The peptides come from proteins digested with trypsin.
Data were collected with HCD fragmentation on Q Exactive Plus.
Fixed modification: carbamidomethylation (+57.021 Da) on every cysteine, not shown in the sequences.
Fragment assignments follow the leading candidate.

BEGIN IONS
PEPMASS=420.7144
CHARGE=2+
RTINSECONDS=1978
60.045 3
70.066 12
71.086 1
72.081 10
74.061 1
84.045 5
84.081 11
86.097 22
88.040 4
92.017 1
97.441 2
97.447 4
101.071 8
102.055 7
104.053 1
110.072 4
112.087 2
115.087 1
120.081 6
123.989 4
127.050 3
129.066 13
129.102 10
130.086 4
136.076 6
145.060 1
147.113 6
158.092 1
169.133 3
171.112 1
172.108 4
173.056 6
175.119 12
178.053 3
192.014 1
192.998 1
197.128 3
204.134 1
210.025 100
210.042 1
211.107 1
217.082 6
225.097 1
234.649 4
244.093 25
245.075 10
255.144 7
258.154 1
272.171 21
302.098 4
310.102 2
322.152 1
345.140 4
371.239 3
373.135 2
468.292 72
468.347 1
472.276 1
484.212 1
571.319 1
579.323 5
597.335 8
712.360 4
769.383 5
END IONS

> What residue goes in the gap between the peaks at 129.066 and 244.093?
They sit 115.027 apart, and that matches aspartate (D) (residue mass 115.027).

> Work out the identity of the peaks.
y(1) +R 175.119
y(2) +P 272.171
y(3) +V 371.239
y(4) +P 468.292
y(4)++ 234.649
y(5) +E 597.335
y(6) +D 712.360
y(7) +G 769.383
b(2) +AG 129.066
b(3) +D 244.093
b(4) +E 373.135
y(1)-NH3 158.092
y(2)-NH3 255.144
y(5)-H2O 579.323
a(2) 101.071
a(4) 345.140
int. GD-CO 145.060
int. PV-CO 169.133
int. GD 173.056
int. PV 197.128
int. DE-CO 217.082
int. DE 245.075
int. GDE 302.098
immonium P 70.066
immonium V 72.081
immonium E-H2O 84.045
immonium D 88.040
immonium E 102.055
immonium R-NH3 112.087

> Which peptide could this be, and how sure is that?
AGDEPVPR, 0.99